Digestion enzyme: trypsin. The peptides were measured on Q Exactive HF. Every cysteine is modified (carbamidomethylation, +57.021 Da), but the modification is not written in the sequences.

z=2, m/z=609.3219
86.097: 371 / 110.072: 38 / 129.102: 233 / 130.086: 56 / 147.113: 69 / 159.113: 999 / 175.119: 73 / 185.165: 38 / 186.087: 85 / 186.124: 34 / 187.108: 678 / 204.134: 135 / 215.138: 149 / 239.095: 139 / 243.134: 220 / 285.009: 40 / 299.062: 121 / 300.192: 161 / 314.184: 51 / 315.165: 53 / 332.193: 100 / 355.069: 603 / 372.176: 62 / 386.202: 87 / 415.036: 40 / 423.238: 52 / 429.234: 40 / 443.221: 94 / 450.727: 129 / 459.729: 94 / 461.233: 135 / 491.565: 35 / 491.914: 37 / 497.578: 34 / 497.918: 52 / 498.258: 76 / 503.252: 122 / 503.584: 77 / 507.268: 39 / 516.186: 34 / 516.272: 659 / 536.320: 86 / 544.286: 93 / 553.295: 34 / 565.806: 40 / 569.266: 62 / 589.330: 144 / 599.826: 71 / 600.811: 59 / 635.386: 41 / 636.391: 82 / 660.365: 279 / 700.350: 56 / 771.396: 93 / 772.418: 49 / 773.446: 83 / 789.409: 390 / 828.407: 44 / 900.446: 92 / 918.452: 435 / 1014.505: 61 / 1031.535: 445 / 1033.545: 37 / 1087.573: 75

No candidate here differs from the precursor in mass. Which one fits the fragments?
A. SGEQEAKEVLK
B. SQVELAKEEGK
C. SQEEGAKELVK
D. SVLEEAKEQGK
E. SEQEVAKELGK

Candidate D. b and y ions with a match: 2 for A, 5 for B, 2 for C, 16 for D and 4 for E.

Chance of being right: 0.99
What each peak is: imm. L/I (86.10); y1-H2O (129.10); y1-NH3 (130.09); y1 (147.11); a2 (159.11); internal QG (186.09); y2-H2O (186.12); b2 (187.11); y2 (204.13); internal LE-CO (215.14); internal LE (243.13); b3 (300.19); y3-H2O (314.18); y3-NH3 (315.17); y3 (332.19); internal LEE (372.18); y7-H2O(2+) (386.20); b4 (429.23); y4-H2O (443.22); y8-H2O(2+) (450.73); y8(2+) (459.73); y4 (461.23); y9-H2O(2+) (507.27); y9(2+) (516.27); y10(2+) (565.81); y5 (589.33); prec-NH3(2+) (600.81); y6 (660.37); y7-H2O (771.40); y7 (789.41); y8-H2O (900.45); y8 (918.45); b9 (1014.51); y9 (1031.54)